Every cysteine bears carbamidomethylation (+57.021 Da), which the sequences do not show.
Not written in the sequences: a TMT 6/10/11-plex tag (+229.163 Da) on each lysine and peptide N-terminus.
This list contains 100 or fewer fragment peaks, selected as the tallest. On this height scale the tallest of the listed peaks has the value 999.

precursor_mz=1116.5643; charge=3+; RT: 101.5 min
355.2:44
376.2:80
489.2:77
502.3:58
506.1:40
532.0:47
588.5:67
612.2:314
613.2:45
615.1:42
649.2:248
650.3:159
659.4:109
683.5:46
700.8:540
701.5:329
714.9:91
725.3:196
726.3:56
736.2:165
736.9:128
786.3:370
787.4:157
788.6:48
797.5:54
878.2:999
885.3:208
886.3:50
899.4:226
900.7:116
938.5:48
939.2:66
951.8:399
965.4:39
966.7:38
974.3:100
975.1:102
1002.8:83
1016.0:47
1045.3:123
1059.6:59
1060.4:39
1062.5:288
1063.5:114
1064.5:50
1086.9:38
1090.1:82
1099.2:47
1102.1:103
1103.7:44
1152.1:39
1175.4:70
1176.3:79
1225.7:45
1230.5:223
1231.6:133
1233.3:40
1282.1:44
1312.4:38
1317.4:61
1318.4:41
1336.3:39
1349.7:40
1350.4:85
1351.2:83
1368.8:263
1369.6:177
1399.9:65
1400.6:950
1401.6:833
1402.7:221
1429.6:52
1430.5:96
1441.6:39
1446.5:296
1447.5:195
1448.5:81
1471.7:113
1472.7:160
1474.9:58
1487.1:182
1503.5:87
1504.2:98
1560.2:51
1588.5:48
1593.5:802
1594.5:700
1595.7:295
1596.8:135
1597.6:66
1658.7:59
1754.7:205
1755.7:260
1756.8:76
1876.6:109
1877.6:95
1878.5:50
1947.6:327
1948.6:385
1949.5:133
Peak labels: y1 = 376.2 | y2 = 489.2 | y3 = 649.2 | y4 = 786.3 | y5 = 899.4 | y6 = 1062.5 | y7 = 1175.4 | y9 = 1400.6 | y9++ = 700.8 | y10 = 1471.7 | y10++ = 736.2 | y12 = 1754.7 | y12++ = 878.2 | y13++ = 951.8 | y14++ = 1016.0 | y15++ = 1059.6 | y17++ = 1152.1 | y19++ = 1312.4 | y20++ = 1368.8 | y23++ = 1503.5 | b4 = 612.2 | b5 = 725.3 | b6 = 885.3 | b7 = 1045.3 | b9 = 1230.5 | b10 = 1317.4 | b10++ = 659.4 | b11 = 1446.5 | b12 = 1593.5 | b14 = 1876.6 | b15++ = 974.3 | b17++ = 1086.9 | b21++ = 1350.4 | b22++ = 1430.5 | b23++ = 1487.1 | b11-NH3 = 1429.6 | b15-H2O++ = 965.4 | b4 isotope = 613.2 | b5 isotope = 726.3 | y4 isotope = 787.4 | b6 isotope = 886.3 | y6 isotope = 1063.5 | b9 isotope = 1231.6 | b10 isotope = 1318.4 | y9 isotope = 1401.6 | b11 isotope = 1447.5 | b12 isotope = 1594.5 | y12 isotope = 1755.7 | b14 isotope = 1877.6
Potential peptides:
- LGPDLCCGQSEFPWAPQLYLHCLK - 0.99
Elemental formula: C146[13C]8H233N35[15N]2O40S3 | Share of listed intensity explained: 69% | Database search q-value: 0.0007 | Order taken from the database: G2-D4, G8-Q9, P13-W14, P16-Q17

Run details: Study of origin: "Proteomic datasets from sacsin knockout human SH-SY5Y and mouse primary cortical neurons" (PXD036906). In terms of species, the sample is from Mus musculus. The proteins underwent trypsin digestion. Fragmentation method: CID. Low-resolution MS/MS; allow 0.5 m/z on fragment masses.